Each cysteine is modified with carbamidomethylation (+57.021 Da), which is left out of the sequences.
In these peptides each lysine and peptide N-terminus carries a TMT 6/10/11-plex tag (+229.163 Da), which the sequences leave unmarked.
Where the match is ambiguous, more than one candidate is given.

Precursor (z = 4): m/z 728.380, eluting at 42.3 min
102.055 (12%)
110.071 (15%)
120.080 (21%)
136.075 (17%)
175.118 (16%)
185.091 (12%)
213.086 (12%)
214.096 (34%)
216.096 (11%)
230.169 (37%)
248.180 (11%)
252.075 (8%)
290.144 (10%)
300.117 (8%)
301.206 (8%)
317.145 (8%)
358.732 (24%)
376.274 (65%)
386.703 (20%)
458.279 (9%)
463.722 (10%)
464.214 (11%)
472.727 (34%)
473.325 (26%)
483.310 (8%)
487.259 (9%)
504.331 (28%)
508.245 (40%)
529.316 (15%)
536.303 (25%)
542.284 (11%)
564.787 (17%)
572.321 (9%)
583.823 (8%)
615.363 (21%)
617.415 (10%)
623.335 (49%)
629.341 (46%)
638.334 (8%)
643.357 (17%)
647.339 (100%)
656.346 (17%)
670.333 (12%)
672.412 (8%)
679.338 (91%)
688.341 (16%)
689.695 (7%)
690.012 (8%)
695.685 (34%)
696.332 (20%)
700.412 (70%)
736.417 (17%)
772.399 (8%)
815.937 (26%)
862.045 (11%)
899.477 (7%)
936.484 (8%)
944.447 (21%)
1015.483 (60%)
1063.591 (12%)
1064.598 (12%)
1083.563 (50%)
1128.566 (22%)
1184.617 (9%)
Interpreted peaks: 102.055 = Imm-E, 136.075 = Imm-Y, 230.169 = tag ion, 317.145 = int SQT, 376.274 = y(1), 458.279 = b(2), 529.316 = b(3), 536.303 = y(2), 542.284 = y(7)²⁺, 615.363 = a(4), 623.335 = y(3), 643.357 = b(4), 736.417 = y(4), 772.399 = b(5), 899.477 = y(5), 944.447 = b(7), 1015.483 = b(8), 1083.563 = y(7), 1128.566 = b(9), 1184.617 = y(8)
Best match: EVANEGDALVAGGVSQTPSYLSCK 99%
Modifications: only the fixed ones; Formula: C119[13C]8H206N30[15N]2O43S; Calculated mass: 2909.4846 Da; Intensity explained: 34%; Bonds covered: 14 of 23; Observed mass: 2909.491 Da; Stretches of unproven order: E1-V2, G6-D7, V10-Q16, P18-S19

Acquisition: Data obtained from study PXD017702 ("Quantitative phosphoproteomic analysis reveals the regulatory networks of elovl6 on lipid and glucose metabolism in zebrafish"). Sample origin: Danio rerio. Experimental condition: material: liver; extract: IMAC phosphopeptide enrichment; tmt mix: wild type and elovl6 knockout livers. Proteins were cut into peptides with trypsin. Mass spectrometer Q Exactive Plus, fragmentation HCD.